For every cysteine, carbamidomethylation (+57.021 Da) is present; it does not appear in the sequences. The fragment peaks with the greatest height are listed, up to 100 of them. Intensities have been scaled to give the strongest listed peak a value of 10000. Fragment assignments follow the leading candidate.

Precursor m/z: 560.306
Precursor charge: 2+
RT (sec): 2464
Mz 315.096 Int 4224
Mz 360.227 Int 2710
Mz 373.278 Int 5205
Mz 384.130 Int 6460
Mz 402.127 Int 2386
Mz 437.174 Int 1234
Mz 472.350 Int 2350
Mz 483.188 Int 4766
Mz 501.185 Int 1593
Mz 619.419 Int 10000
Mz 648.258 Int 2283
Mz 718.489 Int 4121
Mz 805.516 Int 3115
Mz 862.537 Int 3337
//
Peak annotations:
b4 315.096
int(FVL) 360.227
y3 373.278
b5 402.127
y4 472.350
b6-H2O 483.188
b6 501.185
y5 619.419
b7 648.258
y6 718.489
y7 805.516
y8 862.537
Sequences that fit:
- [Formyl]-GDGGSVFVLIK (confidence 0.90)
Modifications: formylation on the N-terminus
Chemical formula: C51H82N12O16
Intensity explained: 86%
Observed mass: 1118.597 Da

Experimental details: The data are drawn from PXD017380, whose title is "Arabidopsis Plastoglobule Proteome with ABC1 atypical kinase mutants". The sample is from Arabidopsis thaliana. Conditions of this sample: strain: Col-0; time: 2.5 weeks growth; medium: soil, 16 hour photoperiod. Digestion was done with trypsin. Measurements were performed with Q Exactive as the instrument.